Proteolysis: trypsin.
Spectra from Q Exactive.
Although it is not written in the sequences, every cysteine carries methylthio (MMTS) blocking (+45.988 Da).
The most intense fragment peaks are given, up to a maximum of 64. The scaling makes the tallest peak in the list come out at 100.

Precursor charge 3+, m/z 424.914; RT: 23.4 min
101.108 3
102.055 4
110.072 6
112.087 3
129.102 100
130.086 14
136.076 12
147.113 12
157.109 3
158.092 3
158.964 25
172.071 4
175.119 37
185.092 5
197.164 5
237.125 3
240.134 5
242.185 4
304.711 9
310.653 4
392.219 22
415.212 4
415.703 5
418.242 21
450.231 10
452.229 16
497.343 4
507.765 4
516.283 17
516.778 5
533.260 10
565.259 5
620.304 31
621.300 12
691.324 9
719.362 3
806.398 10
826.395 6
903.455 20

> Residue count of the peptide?
A total of 11 residues.

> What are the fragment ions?
101.108,a1
112.087,imm. R-NH3
157.109,y1-H2O
158.092,y1-NH3
175.119,y1
242.185,b2
310.653,y5^2+
418.242,y3
452.229,y8^2+
507.765,y9-NH3^2+
516.283,y9^2+
533.260,y4
620.304,y5
719.362,y6
806.398,y7
903.455,y8

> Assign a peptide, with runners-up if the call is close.
- KIKPSVSDKDR: 99%

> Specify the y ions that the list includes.
y1, y3, y4, y5, y6, y7, y8 and y9.

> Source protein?
Ribosome biogenesis ATPase RIX7 (RIX7, Q07844), residues 803 to 813.

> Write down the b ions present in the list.
b2.